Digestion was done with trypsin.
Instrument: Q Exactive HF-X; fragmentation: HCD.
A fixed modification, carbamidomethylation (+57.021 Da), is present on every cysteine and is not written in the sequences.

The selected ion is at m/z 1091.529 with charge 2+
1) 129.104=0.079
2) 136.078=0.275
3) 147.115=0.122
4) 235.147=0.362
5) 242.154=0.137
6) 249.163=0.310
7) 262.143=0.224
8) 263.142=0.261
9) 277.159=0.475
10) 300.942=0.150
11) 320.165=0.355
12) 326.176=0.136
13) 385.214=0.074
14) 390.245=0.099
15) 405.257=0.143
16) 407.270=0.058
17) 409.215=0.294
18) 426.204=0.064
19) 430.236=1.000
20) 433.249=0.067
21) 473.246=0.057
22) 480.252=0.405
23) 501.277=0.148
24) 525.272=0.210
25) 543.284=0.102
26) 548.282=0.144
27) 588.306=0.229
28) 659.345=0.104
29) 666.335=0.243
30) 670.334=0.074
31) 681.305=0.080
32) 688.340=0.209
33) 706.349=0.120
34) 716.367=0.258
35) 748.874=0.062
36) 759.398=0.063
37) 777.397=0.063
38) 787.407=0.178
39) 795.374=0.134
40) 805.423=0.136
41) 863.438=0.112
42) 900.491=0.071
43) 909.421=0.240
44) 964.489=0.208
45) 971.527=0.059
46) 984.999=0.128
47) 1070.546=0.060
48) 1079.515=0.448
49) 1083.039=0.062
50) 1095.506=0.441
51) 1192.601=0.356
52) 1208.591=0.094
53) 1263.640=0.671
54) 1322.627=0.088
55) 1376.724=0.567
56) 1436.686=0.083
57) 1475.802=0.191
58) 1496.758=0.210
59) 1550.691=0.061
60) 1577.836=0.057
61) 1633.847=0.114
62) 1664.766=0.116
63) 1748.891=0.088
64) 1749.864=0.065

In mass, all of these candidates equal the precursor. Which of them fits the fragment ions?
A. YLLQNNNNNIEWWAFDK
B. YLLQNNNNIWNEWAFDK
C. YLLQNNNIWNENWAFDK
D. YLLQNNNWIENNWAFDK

B, namely YLLQNNNNIWNEWAFDK. Series b and y, matched ions: 12 for A, 14 for B, 12 for C and 11 for D.

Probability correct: 0.90
Ion assignments: y1-H2O 129.10 | Y immonium 136.08 | y1 147.12 | a2 249.16 | y2 262.14 | b2 277.16 | b3 390.25 | y3 409.22 | y4 480.25 | b4-NH3 501.28 | y5 666.34 | y6 795.37 | y7 909.42 | b9-NH3 1070.55 | y8 1095.51 | y9 1208.59 | y10 1322.63 | y11 1436.69 | y13 1664.77
Probably mixed in: YVGLDGTVIAIDTFGASAPGEK, 2+, precursor 1091.07. Ions: b2 263.14 | b3 320.17 | y4 430.24 | b4 433.25 | b5 548.28 | y6 588.31 | y7 659.35 | b7 706.35 | y8 716.37 | b8 805.42 | y9 863.44 | y10 964.49 | y11 1079.52 | y12 1192.60 | y13 1263.64 | y14 1376.72 | y15 1475.80 | y18 1748.89